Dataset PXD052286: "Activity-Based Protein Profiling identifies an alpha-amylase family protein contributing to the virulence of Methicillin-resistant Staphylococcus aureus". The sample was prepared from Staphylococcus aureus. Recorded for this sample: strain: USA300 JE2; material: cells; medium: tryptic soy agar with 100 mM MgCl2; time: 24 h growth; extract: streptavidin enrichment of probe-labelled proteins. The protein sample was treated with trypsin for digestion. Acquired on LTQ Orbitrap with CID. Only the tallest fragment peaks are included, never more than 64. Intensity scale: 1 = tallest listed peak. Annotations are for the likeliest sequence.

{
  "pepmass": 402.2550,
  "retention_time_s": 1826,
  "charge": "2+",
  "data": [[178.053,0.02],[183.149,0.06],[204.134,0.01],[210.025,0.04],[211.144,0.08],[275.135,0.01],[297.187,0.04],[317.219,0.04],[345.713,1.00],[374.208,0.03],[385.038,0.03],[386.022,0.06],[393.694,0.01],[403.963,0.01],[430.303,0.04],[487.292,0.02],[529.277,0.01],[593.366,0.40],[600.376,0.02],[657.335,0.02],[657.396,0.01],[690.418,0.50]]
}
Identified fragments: y2 (204.134); y3 (317.219); y4 (430.303); y5 (593.366); y5^2+ (297.187); y6 (690.418); y6^2+ (345.713); b2 (211.144); b3 (374.208); b4 (487.292); b5 (600.376); b6 (657.396); a2 (183.149)
Assignment: LPYLLGK (99%)
Mods: none
Chemical formula: C40H66N8O9
Monoisotopic mass: 802.4953 Da
Share of listed intensity explained: 91%
Backbone bonds with an ion: 6 of 6
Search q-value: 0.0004
Precursor neutral mass: 802.495 Da
Residues the ladder does not order: none